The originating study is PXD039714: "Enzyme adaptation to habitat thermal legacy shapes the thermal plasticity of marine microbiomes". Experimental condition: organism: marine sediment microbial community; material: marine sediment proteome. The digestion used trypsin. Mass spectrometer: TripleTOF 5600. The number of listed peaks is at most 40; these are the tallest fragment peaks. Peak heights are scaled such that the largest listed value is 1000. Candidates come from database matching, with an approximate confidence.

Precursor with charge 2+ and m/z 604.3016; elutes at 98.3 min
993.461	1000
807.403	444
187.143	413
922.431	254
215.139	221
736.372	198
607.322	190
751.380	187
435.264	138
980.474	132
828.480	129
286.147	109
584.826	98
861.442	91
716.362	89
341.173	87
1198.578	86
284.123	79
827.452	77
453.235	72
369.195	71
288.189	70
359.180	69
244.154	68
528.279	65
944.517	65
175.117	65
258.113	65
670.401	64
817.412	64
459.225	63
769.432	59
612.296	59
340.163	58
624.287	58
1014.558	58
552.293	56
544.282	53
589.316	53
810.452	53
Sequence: TLADAEGDIFR
Match confidence: 0.50
Other possibilities: TIADAEGDIFR (0.50)
I/L variants: identical fragment masses.
Identified fragments, assuming the first:
993.461	1000 = y9
807.403	444 = y7
187.143	413 = a2
922.431	254 = y8
215.139	221 = b2
736.372	198 = y6
607.322	190 = y5
751.380	187 = none
435.264	138 = y3
980.474	132 = none
828.480	129 = none
286.147	109 = none
584.826	98 = none
861.442	91 = none
716.362	89 = none
341.173	87 = none
1198.578	86 = none
284.123	79 = none
827.452	77 = none
453.235	72 = none
369.195	71 = none
288.189	70 = none
359.180	69 = none
244.154	68 = none
528.279	65 = none
944.517	65 = none
175.117	65 = y1
258.113	65 = none
670.401	64 = none
817.412	64 = none
459.225	63 = none
769.432	59 = none
612.296	59 = none
340.163	58 = none
624.287	58 = none
1014.558	58 = none
552.293	56 = none
544.282	53 = none
589.316	53 = y5-H2O
810.452	53 = none